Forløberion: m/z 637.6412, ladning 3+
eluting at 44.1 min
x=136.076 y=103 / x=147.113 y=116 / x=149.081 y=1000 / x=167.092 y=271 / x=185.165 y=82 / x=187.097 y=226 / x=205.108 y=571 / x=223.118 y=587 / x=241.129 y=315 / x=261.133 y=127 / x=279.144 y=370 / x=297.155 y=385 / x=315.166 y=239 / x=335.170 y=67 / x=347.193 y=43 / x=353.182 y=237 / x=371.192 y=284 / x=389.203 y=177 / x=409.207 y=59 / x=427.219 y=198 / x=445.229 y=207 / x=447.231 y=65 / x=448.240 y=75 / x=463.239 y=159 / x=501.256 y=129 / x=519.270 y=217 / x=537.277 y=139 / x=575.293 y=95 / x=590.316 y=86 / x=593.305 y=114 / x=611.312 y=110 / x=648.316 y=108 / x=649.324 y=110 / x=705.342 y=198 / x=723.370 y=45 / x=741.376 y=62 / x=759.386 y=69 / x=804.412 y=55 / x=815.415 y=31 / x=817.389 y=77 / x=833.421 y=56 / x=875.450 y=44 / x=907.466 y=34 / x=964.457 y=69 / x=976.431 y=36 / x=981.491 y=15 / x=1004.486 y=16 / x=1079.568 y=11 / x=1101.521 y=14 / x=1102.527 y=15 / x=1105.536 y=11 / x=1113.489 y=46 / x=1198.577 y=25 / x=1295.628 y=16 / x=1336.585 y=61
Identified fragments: y1 at 147.113; y7 at 817.389; y8 at 964.457; y9 at 1101.521; y10 at 1198.577; y11 at 1295.628; y11(2+) at 648.316; Y immonium at 136.076; y9 iso1 at 1102.527
Possible identities: {"DDKEKPPHFTAFMGYK": "90%"}
PTMs: none
Matched intensity: 7%
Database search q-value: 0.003
Neutral mass: 1909.902 Da

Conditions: The sample was obtained from Plasmodium falciparum 3D7. Sample details: strain: 3D7. Peptides were generated by digestion with trypsin. Acquisition: HCD on Q Exactive HF-X.